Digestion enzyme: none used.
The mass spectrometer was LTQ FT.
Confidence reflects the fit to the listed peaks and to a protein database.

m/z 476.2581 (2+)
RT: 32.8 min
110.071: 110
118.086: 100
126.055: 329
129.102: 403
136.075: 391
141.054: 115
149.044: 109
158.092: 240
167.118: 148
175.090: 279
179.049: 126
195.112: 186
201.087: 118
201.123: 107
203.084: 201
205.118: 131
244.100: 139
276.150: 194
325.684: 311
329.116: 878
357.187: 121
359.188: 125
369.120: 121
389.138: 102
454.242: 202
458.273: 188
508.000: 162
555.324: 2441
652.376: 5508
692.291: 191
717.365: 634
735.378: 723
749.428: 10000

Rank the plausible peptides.
MAPPPPRSV (prob. 99%)

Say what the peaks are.
y1 118.086, y2 205.118, y4 458.273, y5 555.324, y6 652.376, y7 749.428, b2 203.084, a2 175.090, int. PP-28 167.118, int. PP 195.112

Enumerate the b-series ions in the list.
b2.

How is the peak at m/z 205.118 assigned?
m/z 205.118 is identified as y2, representing the last 2 residues (SV), charge 1+.

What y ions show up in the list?
y1, y2, y4, y5, y6 and y7.